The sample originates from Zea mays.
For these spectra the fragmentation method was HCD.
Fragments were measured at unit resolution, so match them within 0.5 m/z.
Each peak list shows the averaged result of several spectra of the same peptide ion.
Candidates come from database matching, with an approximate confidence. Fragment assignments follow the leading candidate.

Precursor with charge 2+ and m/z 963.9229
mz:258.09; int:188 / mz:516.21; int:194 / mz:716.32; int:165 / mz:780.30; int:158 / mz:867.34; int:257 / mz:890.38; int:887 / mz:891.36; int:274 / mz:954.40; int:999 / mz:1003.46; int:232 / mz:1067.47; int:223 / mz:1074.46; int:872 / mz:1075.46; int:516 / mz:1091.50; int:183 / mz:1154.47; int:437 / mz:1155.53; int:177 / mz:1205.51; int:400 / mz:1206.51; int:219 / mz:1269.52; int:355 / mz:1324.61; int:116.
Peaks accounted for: {"y6": 780.30, "y7": 867.34, "y8": 954.40, "y9": 1067.47, "y10": 1154.47, "y11": 1269.52, "y10 isotope": 1155.53}
Match: IDQDWDSISSSLEEM(+15.99)R, probable, 90%
Mods: oxidation on M15; Share of listed intensity explained: 38%; Backbone bonds with an ion: 6 of 15; Residues whose order the peaks leave open: I1-W5, S11-R16